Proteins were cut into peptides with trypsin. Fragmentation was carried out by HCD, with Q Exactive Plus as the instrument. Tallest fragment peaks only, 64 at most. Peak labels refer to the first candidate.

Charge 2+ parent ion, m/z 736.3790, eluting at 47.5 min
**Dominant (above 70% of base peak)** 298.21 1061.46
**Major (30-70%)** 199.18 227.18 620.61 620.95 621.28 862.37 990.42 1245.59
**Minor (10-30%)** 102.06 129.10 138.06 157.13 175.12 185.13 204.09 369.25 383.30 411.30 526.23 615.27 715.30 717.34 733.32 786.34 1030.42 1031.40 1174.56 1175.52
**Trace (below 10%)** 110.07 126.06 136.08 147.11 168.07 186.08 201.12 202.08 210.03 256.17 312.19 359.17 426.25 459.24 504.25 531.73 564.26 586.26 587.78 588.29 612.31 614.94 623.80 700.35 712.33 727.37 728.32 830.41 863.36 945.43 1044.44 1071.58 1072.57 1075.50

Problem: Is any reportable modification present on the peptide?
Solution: Nope.

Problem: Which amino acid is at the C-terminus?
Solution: Arginine [R].

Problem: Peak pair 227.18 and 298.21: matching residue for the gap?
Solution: Gap 71.03: alanine (A), residue mass 71.04.

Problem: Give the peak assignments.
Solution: 298.21: b3+, 1061.46: y9+, 199.18: a2+, 227.18: b2+, 1245.59: y11+, 990.42: y8+, 862.37: y7+, 102.06: immonium E, 1174.56: y10+, 175.12: y1+, 733.32: y6+, 369.25: internal IAIA, 157.13: internal IA-CO, 185.13: internal IA, 383.30: a4+, 411.30: b4+, 504.25: y4+, 256.17: internal AIA, 1044.44: y9-NH3+, 587.78: y10++, 727.37: precursor-H2O++

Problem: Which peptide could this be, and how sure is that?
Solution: IIAIAQENDNNTR [firm]

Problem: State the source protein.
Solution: Amino acid permease (WBGene00305229, A0A8R1Z3R2, Pristionchus pacificus), residues 944 to 956.

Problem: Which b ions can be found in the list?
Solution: b2, b3 and b4.